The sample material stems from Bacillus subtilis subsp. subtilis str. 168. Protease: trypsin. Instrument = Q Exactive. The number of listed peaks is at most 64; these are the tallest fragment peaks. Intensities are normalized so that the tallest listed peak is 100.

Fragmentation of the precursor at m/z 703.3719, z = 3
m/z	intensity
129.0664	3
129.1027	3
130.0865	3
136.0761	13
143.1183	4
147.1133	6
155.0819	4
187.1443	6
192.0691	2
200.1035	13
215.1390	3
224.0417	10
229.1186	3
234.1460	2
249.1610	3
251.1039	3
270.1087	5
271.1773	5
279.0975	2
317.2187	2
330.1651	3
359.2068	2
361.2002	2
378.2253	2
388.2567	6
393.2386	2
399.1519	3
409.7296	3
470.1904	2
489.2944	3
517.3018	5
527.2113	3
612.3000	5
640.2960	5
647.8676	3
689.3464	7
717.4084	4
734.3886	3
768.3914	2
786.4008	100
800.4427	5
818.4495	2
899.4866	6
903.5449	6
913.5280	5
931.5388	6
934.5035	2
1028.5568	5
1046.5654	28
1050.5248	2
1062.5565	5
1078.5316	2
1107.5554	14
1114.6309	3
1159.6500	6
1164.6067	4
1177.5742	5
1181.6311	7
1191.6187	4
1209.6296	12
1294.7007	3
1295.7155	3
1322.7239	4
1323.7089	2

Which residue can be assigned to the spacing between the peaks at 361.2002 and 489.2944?
Between the peaks lies a gap of 128.0942, matching lysine (K), for which the residue mass is 128.0950.

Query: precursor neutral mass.
2107.094 Da, i.e. (m/z − 1.00728) × 3.

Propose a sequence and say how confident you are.
RGFKVETLDYLPGDEAGIK
How sure: almost certain, 99%

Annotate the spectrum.
internal-AG 129.0664, y1-H2O 129.1027, y1-NH3 130.0865, imm. Y 136.0761, y1 147.1133, internal-PG 155.0819, internal-TL-CO 187.1443, internal-TL 215.1390, internal-VE 229.1186, internal-DY-CO 251.1039, internal-PGD 270.1087, internal-DY 279.0975, y3 317.2187, internal-VET 330.1651, b6++ 359.2068, b3 361.2002, y4 388.2567, internal-PGDE 399.1519, b7++ 409.7296, internal-PGDEA 470.1904, b4 489.2944, y5 517.3018, internal-PGDEAG 527.2113, y7 689.3464, b6 717.4084, y8-H2O 768.3914, y8 786.4008, b7-H2O 800.4427, b7 818.4495, y9 899.4866, a8 903.5449, b8-H2O 913.5280, b8 931.5388, b9-H2O 1028.5568, b9 1046.5654, y10 1062.5565, y11 1177.5742, a10 1181.6311, b10-H2O 1191.6187, b10 1209.6296, b11 1322.7239